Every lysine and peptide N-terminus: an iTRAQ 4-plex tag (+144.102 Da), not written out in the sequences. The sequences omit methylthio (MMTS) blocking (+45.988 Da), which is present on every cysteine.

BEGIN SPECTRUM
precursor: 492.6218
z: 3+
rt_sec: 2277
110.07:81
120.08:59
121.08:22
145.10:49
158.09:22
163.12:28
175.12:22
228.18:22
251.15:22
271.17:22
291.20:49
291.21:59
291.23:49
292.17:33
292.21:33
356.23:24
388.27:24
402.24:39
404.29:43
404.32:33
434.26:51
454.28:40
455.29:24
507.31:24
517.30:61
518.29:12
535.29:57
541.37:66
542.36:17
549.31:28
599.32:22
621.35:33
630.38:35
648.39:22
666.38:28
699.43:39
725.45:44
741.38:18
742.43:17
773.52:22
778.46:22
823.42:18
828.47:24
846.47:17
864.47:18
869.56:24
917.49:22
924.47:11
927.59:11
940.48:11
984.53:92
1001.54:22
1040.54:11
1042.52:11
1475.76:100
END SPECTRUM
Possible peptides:
1. FAATIESAHLK (secure)
Theoretical neutral mass: 1474.8387 Da
Precursor error: +3.3 ppm
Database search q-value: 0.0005
Residues whose order the peaks leave open: F1-A3, T4-I5
Ion assignments: {"291.21": "y1", "404.29": "y2", "541.37": "y3", "699.43": "y5", "828.47": "y6", "434.26": "b3", "648.39": "b5", "864.47": "b7", "517.30": "b4-H2O", "630.38": "b5-H2O", "846.47": "b7-H2O", "917.49": "b8-H2O"}

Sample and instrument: The sample analysed here came from Arabidopsis thaliana. Root membrane proteins were digested with trypsin, labelled with iTRAQ 4-plex and fractionated by SCX. LC-MS/MS ran on a Waters Q-TOF Premier (replicate 1) or an AB SCIEX TripleTOF 5600 (replicates 2 and 3). Conditions of this sample: material: root; fraction: SCX fraction 48. Protease used: trypsin. Instrument: TripleTOF 5600.